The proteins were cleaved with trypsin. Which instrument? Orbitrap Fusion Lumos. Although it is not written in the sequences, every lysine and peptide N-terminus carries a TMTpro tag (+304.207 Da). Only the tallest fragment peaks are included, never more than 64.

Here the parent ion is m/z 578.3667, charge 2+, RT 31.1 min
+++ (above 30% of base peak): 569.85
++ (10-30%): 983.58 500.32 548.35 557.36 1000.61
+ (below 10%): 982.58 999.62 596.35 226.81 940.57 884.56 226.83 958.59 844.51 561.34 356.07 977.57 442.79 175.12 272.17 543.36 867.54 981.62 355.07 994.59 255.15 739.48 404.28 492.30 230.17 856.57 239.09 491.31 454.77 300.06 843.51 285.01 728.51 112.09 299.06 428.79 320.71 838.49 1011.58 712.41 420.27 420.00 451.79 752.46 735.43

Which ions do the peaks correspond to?
- immonium R-NH3, 112.09
- y1+, 175.12
- y2-NH3+, 255.15
- y2+, 272.17
- b1+, 404.28
- b5++, 442.79
- b6++, 491.31
- b2-NH3+, 543.36
- parent-NH3++, 569.85
- y5+, 596.35
- y6-NH3+, 735.43
- b4-NH3+, 739.48
- y6+, 752.46
- a5+, 856.57
- b5-NH3+, 867.54
- b5+, 884.56
- b6+, 981.62

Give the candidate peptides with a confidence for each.
VRPVQPR
Estimated probability: 90%

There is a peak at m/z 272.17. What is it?
m/z 272.17 represents y2+, namely the last 2 residues (PR), charge 1+.

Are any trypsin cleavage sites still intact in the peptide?
It has none.

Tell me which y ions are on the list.
y1, y2, y5 and y6.

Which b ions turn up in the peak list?
b1, b5 and b6.